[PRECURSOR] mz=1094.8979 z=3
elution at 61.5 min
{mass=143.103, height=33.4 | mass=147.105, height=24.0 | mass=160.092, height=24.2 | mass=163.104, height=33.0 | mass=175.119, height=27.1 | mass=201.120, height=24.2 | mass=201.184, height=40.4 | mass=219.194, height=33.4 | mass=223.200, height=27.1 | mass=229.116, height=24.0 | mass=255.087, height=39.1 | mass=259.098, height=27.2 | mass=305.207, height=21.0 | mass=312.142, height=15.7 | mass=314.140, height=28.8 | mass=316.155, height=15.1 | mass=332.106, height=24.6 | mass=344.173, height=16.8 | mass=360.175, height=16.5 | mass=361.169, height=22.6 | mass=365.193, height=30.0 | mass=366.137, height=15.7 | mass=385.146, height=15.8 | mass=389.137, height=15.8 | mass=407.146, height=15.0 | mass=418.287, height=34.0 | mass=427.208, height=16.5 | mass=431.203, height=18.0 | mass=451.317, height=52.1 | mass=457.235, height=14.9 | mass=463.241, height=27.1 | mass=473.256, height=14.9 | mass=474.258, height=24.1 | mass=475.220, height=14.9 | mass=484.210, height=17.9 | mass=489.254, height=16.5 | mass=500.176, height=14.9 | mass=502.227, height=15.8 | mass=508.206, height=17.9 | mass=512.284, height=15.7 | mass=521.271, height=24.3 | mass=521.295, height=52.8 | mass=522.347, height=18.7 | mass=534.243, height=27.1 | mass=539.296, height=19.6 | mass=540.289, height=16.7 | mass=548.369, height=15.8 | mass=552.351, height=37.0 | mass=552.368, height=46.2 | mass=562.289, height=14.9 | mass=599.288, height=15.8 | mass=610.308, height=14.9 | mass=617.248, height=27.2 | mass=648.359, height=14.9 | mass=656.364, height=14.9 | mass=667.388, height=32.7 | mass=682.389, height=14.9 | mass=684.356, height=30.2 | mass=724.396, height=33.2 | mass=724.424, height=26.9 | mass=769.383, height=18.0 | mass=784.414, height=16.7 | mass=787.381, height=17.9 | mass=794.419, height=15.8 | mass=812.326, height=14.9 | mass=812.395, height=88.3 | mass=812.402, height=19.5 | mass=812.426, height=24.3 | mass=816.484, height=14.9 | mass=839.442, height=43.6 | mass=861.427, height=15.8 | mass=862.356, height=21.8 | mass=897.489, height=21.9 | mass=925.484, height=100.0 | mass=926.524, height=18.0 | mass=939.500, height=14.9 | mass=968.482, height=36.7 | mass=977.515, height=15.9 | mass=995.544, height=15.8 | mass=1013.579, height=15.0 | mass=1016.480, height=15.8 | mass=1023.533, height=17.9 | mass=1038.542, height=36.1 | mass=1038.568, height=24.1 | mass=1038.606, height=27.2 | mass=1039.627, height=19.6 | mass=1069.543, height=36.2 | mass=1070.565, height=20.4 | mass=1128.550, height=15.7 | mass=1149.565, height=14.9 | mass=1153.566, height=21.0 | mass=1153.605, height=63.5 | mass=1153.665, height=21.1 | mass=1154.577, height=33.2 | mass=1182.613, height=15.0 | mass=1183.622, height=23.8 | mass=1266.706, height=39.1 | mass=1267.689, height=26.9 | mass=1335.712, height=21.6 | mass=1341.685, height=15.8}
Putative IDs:
#1 (itraq8)-TDYQLIDISEDGFVSLLTEN(deam)GN(deam)TK(itraq8) - very strong, 99%
Modified residues: an iTRAQ 8-plex tag on the N-terminus, deamidation on N20, deamidation on N22 and an iTRAQ 8-plex tag on K24
Formula: C130[13C]14H228N32[15N]2O52
Monoisotopic mass: 3281.6652 Da
Precursor mass error: +2.0 ppm
Explained intensity: 29%
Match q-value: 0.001
Precursor neutral mass: 3281.672 Da
Assigned peaks: SED internal at 332.11, y1 at 451.32, b2 at 521.30, y2 at 552.37, y9^2+ at 648.36, a3 at 656.36, y3 at 667.39, b3 at 684.36, y4 at 724.42, a4 at 784.41, b4 at 812.40, y5 at 839.44, b5 at 925.48, y6 at 968.48, b6 at 1038.57, y7 at 1069.54, b7 at 1153.61, y8 at 1182.61, b8 at 1266.71, b9-H2O at 1335.71

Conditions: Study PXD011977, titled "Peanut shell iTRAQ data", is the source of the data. Source organism: Arachis hypogaea. Experimental condition: run type: fraction series; material: shell; extract: high-pH reversed-phase peptide fraction; itraq channels: mixed treatment conditions. Digest: trypsin. MS/MS acquired on TripleTOF 5600.